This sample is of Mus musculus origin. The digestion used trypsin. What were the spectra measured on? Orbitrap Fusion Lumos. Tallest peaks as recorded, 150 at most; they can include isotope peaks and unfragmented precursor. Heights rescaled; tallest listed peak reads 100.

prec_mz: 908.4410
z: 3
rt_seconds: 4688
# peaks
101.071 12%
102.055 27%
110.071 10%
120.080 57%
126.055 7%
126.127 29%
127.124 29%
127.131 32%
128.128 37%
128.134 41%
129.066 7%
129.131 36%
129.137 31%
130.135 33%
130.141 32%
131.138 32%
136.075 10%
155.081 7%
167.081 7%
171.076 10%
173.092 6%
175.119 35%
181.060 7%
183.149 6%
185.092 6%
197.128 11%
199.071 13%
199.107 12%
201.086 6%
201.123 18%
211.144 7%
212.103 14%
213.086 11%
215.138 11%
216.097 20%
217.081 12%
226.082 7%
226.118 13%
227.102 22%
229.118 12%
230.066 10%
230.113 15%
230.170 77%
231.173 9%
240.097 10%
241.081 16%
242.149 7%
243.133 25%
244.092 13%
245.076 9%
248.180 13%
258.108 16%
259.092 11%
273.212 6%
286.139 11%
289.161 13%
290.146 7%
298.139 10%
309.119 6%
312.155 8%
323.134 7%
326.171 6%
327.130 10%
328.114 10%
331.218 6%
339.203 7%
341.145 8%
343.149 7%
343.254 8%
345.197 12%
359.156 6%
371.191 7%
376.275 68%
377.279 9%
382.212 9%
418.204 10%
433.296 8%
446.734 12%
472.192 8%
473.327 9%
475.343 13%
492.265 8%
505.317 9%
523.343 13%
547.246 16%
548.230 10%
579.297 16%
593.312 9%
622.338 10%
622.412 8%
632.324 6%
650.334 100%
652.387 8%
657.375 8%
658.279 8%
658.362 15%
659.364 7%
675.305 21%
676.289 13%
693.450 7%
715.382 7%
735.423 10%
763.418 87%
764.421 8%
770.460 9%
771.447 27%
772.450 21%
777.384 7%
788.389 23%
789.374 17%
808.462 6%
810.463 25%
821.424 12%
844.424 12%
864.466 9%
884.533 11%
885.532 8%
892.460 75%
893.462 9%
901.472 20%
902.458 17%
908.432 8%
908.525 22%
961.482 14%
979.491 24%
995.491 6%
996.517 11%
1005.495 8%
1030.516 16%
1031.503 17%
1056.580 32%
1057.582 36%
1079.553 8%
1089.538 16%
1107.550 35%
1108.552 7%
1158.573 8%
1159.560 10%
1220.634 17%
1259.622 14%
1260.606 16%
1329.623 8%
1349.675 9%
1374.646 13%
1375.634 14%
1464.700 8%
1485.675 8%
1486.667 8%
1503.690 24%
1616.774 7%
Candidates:
  [+229.1629]-DFSALESQLQ[+0.9840]DTQELLQEENR (90%)
Modifications: a TMT 6/10/11-plex tag on the N-terminus and deamidation on Q10
Molecular formula: C112[13C]4H184N29[15N]O45
Theoretical neutral mass: 2722.3136 Da
Mass error: -4.6 ppm
Explained intensity: 61%
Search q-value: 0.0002
From protein: Myosin-9 (Myh9, Q8VDD5)
Position in protein: 1302-1322
Taxon: Mus musculus
Peak assignments: imm Q = 101.071, imm E = 102.055, imm F = 120.080, reporter ion = 126.127, reporter ion = 127.124, reporter ion = 127.131, reporter ion = 128.128, reporter ion = 128.134, reporter ion = 129.131, reporter ion = 129.137, reporter ion = 130.135, reporter ion = 130.141, reporter ion = 131.138, y1 = 175.119, int(ES-H2O) = 199.071, int(TQ-H2O) = 212.103, int(LE-CO) = 215.138, int(SQ) = 216.097, int(ES) = 217.081, int(EN-H2O) = 226.082, int(TQ) = 230.113, cleaved tag = 230.170, cleaved tag isotope = 231.173, int(QE-H2O) = 240.097, int(EE-H2O) = 241.081, int(QL) = 242.149, int(LE) = 243.133, int(EN) = 244.092, int(Q[+0.9840]D) = 245.076, int(QE) = 258.108, int(EE) = 259.092, y2 = 289.161, int(TQE-H2O) = 341.145, b1 = 345.197, int(TQE) = 359.156, int(QLQ[+0.9840]) = 371.191, y3 = 418.204, b2 = 492.265, y4 = 547.246, b3 = 579.297, a4 = 622.338, b4-H2O = 632.324, b4 = 650.334, y5-NH3 = 658.279, y5 = 675.305, a5 = 735.423, b5 = 763.418, b5 isotope = 764.421, y6 = 788.389, a6 = 864.466, b6 = 892.460, b6 isotope = 893.462, y7 = 901.472, b7-H2O = 961.482, b7 = 979.491, y8 = 1030.516, a8 = 1079.553, b8-H2O = 1089.538, b8 = 1107.550, b8 isotope = 1108.552, y9 = 1158.573, b9 = 1220.634, y10 = 1259.622, b10 = 1349.675, y11 = 1374.646, b11 = 1464.700, y12-H2O = 1485.675, y12-NH3 = 1486.667, y12 = 1503.690, y13 = 1616.774